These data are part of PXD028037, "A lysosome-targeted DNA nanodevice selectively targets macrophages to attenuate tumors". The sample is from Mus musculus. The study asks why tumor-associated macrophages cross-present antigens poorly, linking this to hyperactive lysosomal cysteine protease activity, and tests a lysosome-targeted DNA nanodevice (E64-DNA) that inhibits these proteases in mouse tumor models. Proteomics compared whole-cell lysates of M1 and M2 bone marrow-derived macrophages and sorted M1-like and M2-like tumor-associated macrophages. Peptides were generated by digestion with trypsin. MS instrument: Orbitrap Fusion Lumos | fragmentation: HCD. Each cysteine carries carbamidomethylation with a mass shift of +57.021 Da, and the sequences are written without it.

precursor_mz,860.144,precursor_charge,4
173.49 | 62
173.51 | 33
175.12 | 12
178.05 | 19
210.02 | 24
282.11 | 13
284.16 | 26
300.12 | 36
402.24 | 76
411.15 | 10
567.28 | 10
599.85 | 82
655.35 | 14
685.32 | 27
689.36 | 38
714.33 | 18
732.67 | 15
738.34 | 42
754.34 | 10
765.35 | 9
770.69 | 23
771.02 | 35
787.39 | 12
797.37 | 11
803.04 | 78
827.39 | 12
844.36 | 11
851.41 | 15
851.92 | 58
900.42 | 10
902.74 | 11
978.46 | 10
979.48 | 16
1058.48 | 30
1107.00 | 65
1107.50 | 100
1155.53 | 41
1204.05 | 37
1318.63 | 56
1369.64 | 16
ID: STLAETEPSDPPPPYSDFHPNNQESTLSHSR
Confidence: strong, 90%
Molecular formula: C147H217N41O55
Explained intensity: 51%
Bonds covered: 8 of 30
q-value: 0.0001
Source protein: BRISC complex subunit Abraxas 2 (Abraxas2, Q3TCJ1)
Location: 294-324
Neutral mass: 3436.547 Da
Order not fixed by the main ion series: S1-E7, P8-D10, P14-D17, F18-H19, P20-S30
Peak identities:
y1	175.12
int PSD-H2O	282.11
b3-H2O	284.16
int PSD	300.12
y12 2+	685.32
b7-H2O	714.33
y19 3+	738.34
y20 3+	770.69
y20 3+ iso1	771.02
y21 3+	803.04
y14 2+	827.39
y24 3+	902.74
y18 2+	1058.48
y19 2+	1107.00
y19 2+ iso1	1107.50
y20 2+	1155.53
y21 2+	1204.05
y12	1369.64